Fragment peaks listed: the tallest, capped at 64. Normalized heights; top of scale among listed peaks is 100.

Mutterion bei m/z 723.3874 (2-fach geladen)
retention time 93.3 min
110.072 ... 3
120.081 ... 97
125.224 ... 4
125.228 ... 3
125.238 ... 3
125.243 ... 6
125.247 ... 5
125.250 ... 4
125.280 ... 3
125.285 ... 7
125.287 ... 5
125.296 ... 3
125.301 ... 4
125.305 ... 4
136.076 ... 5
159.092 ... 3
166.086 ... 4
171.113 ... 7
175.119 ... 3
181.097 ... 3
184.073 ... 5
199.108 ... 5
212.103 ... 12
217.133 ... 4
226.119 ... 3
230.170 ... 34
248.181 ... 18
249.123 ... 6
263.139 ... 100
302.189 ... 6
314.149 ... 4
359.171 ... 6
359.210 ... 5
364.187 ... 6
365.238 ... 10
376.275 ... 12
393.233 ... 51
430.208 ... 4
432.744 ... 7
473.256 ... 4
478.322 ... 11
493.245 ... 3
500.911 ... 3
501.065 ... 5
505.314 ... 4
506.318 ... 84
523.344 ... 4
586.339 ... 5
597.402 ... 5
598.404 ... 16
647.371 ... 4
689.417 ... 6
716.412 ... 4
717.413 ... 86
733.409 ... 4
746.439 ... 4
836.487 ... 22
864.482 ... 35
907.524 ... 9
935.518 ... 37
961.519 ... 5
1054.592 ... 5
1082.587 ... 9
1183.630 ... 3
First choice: (tmt)-YLPNFAFTPF (confidence 0.99)
Theoretical neutral mass: 1444.7594 Da; Precursor mass error: +0.6 ppm; Explained intensity: 78%; Backbone bonds with an ion: 8 of 9; Organism: Gadus morhua; Neutral mass: 1444.760 Da; Peptide ends: one end was not made by the enzyme; Order not shown by the fragments: P3-N4
Peak identities:
110.072 ... 3 ?
120.081 ... 97 Imm-F
125.224 ... 4 ?
125.228 ... 3 ?
125.238 ... 3 ?
125.243 ... 6 ?
125.247 ... 5 ?
125.250 ... 4 ?
125.280 ... 3 ?
125.285 ... 7 ?
125.287 ... 5 ?
125.296 ... 3 ?
125.301 ... 4 ?
125.305 ... 4 ?
136.076 ... 5 Imm-Y
159.092 ... 3 ?
166.086 ... 4 y1
171.113 ... 7 TP-CO internal
175.119 ... 3 ?
181.097 ... 3 TP-H2O internal
184.073 ... 5 ?
199.108 ... 5 TP internal
212.103 ... 12 PN internal
217.133 ... 4 ?
226.119 ... 3 ?
230.170 ... 34 tag ion
248.181 ... 18 ?
249.123 ... 6 FT internal
263.139 ... 100 y2
302.189 ... 6 ?
314.149 ... 4 ?
359.171 ... 6 PNF internal
359.210 ... 5 ?
364.187 ... 6 y3
365.238 ... 10 a1
376.275 ... 12 ?
393.233 ... 51 b1
430.208 ... 4 PNFA internal
432.744 ... 7 ?
473.256 ... 4 ?
478.322 ... 11 a2
493.245 ... 3 y4-H2O
500.911 ... 3 ?
501.065 ... 5 ?
505.314 ... 4 ?
506.318 ... 84 b2
523.344 ... 4 ?
586.339 ... 5 ?
597.402 ... 5 ?
598.404 ... 16 ?
647.371 ... 4 ?
689.417 ... 6 a4
716.412 ... 4 ?
717.413 ... 86 b4
733.409 ... 4 ?
746.439 ... 4 ?
836.487 ... 22 a5
864.482 ... 35 b5
907.524 ... 9 a6
935.518 ... 37 b6
961.519 ... 5 ?
1054.592 ... 5 a7
1082.587 ... 9 b7
1183.630 ... 3 b8

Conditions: The material is from Gadus morhua. Experimental condition: material: liver. The proteins had been digested by trypsin. Which instrument and fragmentation? Q Exactive and HCD.